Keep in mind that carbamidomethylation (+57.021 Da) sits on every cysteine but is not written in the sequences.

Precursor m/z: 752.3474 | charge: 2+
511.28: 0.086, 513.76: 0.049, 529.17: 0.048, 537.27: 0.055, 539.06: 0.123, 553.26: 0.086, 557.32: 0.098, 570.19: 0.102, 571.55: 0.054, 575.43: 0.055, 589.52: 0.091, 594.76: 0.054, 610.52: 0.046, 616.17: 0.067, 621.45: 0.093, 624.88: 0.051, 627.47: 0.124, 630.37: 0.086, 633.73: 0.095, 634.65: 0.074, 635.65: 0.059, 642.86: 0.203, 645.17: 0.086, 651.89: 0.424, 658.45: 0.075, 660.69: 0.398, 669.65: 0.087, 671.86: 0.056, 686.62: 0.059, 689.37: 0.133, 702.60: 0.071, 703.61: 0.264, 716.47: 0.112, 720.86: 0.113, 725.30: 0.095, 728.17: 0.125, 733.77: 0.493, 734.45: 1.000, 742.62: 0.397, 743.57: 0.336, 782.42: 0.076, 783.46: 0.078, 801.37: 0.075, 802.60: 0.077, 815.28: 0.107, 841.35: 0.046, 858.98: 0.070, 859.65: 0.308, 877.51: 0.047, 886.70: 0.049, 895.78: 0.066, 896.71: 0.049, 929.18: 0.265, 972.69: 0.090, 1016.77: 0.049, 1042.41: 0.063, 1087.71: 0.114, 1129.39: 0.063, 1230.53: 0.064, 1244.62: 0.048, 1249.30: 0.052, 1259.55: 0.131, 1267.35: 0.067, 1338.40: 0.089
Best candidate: SVSTSLNSTDSTSAF, firm, 99%
Mods: none
Calculated monoisotopic mass: 1502.6736 Da
Intensity explained: 14%
Backbone bonds with an ion: 9 of 14
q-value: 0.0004
Protein: Phage shock protein A (pspA_2, A0A1F2PGN6)
Residues: 151-165
Termini: one end was not made by the enzyme
Residues the ladder does not order: S1-S3, D10-S13
Marked peaks:
b6-H2O+	557.32
b6+	575.43
b7+	689.37
y7+	728.17
y8+	815.28
b9+	877.51
y9+	929.18
y10+	1042.41
y11+	1129.39
y12+	1230.53
b13+	1267.35
b14+	1338.40

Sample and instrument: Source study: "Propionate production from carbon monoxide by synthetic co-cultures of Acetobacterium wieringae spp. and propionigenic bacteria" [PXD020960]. Species in the dataset: Acetobacterium wieringae and Anaerotignum neopropionicum DSM 3847. Cell pellets lysed in SDS buffer with sonication; 60 µg protein run shortly on SDS-PAGE, lane cut into four slices, reduced, alkylated, in-gel trypsin digested, C18 cleanup; nanoLC C18 reversed phase, LTQ-Orbitrap XL positive mode, data-dependent CID MS/MS, label-free quantitation. Conditions of this sample: strain: Acetobacterium wieringae strain JM + Anaerotignum neopropionicum DSM 3847; material: cell pellet; treatment: carbon monoxide with 20 mM acetate; medium: basal medium with 1 mM formate, 0.1 g/L yeast extract, 20 mM acetate, CO/N2/CO2 (50:30:20) headspace; time: day 15; extract: SDS lysate, in-gel trypsin digest; fraction: gel slice 3. Digestion enzyme: trypsin. The fragments were produced by CID. Fragment tolerance: 0.5 m/z.